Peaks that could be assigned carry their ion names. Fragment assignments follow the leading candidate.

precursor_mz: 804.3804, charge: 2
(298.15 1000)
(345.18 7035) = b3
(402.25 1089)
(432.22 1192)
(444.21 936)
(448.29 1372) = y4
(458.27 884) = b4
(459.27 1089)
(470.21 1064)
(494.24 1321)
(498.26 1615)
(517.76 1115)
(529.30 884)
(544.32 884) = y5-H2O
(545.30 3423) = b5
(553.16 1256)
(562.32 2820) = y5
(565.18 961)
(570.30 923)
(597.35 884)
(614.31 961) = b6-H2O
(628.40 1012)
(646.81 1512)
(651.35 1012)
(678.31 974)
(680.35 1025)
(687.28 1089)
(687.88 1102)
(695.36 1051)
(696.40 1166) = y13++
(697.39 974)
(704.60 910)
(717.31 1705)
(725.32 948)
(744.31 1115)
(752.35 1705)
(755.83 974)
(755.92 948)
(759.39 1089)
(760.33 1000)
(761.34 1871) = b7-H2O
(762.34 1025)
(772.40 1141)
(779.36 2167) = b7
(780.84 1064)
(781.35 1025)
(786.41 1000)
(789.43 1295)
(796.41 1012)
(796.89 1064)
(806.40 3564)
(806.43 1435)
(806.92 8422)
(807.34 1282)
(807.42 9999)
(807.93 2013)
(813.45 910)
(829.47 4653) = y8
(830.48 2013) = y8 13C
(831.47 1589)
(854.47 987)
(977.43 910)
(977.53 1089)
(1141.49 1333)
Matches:
#1 TDQISSM[+15.9949]PGINEATK - 0.99
Modifications: oxidation on M7 | Theoretical neutral mass: 1606.7509 Da | Error: -2.9 ppm | Cleavages seen: 7 of 14 | Protein match: Tricalbin-2 (TCB2, P48231) | Residues: 10-24 | Measured neutral mass: 1606.746 Da | Order not fixed by the main ion series: T1-D2, S6-M7, P8-I10, E12-K15

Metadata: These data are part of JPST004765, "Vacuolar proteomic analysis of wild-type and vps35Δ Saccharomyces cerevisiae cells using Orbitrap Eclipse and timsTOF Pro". The sample comes from Saccharomyces cerevisiae. Experimental condition: strain: BY4741; material: isolated vacuoles; genotype: vps35 deletion; time: stationary phase. The peptides result from digestion with trypsin. MS2 resolution: low (0.5 m/z tolerance).